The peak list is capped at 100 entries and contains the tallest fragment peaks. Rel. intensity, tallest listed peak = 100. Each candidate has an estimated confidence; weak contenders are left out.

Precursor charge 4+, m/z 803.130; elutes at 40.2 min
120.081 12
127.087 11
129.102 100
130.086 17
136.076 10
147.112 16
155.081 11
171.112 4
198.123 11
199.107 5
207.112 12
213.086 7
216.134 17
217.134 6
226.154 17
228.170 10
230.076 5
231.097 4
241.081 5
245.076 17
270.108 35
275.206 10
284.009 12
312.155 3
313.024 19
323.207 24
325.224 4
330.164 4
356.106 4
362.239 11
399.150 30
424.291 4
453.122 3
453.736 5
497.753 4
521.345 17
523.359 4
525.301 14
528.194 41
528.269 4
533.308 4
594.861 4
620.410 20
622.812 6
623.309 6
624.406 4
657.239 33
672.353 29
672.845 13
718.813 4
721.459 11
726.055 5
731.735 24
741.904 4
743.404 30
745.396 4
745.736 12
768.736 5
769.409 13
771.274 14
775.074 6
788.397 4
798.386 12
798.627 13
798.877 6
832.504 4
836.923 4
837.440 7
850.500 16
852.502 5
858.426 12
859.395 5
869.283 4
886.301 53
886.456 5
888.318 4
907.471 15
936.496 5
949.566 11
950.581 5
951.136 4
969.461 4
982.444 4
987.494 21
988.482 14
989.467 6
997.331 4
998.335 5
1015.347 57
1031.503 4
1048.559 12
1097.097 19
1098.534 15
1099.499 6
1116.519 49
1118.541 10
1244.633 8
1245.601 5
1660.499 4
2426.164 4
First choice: (ac)-GGDEEENDEPPKVVVTEVKEEDAFYSKK
Match confidence: 99%
Molecular formula: C139H213N33O54
Share of listed intensity explained: 42%
Bonds covered: 14 of 27
Species: Homo sapiens
Residues whose order the peaks leave open: G1-E9, P11-V13, V15-E17, A23-F24
Assignments: 120.081 Imm-F | 129.102 y1-H2O | 130.086 y1-NH3 | 136.076 Imm-Y | 147.112 y1 | 275.206 y2 | 312.155 internal-VTE-H2O | 323.207 internal-PPK | 325.224 internal-PKV | 330.164 internal-VTE | 362.239 y3 | 424.291 internal-PKVV | 521.345 internal-PPKVV | 523.359 internal-PKVVV | 525.301 y4 | 620.410 internal-PPKVVV | 622.812 y10 2+ | 623.309 y10 2+ 13C | 624.406 internal-PKVVVT | 672.353 y11 2+ | 731.735 y19 3+ | 743.404 y6 | 798.627 p-H2O 4+ | 798.877 p-NH3 4+ | 836.923 y14 2+ | 858.426 y7 | 886.456 y15 2+ | 969.461 y8-H2O | 987.494 y8 | 1048.559 y18 2+ | 1097.097 y19 2+ | 1099.499 y9-NH3 | 1116.519 y9 | 1244.633 y10

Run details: Organism(s): Homo sapiens. The peptides come from proteins digested with trypsin. Fragmentation technique: HCD.